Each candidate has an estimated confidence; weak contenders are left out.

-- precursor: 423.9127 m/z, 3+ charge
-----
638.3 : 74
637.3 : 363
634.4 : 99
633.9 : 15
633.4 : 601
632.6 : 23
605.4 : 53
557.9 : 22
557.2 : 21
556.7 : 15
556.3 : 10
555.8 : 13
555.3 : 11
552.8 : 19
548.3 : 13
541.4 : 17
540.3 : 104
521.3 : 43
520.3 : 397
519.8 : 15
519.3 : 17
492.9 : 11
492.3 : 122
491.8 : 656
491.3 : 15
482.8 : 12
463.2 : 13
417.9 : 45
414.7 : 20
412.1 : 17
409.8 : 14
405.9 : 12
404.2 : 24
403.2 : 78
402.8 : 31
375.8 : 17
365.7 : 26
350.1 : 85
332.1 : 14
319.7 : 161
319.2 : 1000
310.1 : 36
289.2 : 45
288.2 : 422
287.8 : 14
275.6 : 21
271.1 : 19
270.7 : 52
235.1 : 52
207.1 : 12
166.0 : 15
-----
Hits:
#1 [TMTpro]-SAGLPHDLR: near certain
Modifications: a TMTpro tag on the N-terminus | Elemental formula: C49[13C]7H93N15[15N]2O16 | Calculated monoisotopic mass: 1268.7162 Da | Precursor mass error: +0.1 ppm | Share of listed intensity explained: 80% | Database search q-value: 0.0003
Labelled peaks: 270.7 y4++ | 288.2 y2 | 310.1 y5-H2O++ | 319.2 y5++ | 365.7 b5++ | 403.2 y3 | 491.8 b7++ | 492.3 a3 | 520.3 b3 | 521.3 b3 isotope | 540.3 y4 | 541.4 y4 isotope | 633.4 b4 | 637.3 y5 | 638.3 y5 isotope

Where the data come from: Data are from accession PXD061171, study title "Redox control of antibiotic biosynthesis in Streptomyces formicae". The sample is from Streptomyces formicae. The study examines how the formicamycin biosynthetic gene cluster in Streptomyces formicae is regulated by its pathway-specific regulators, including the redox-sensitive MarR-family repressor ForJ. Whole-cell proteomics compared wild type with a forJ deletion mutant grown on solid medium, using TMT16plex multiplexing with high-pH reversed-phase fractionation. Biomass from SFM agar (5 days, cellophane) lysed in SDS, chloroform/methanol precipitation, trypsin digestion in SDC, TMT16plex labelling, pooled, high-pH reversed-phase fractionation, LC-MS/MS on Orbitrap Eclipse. Conditions of this sample: material: whole-cell biomass; medium: SFM agar; time: 5 days growth. Digestion: trypsin. Instrument used: Orbitrap Eclipse. Fragmentation used: CID. Fragment tolerance: 0.5 m/z.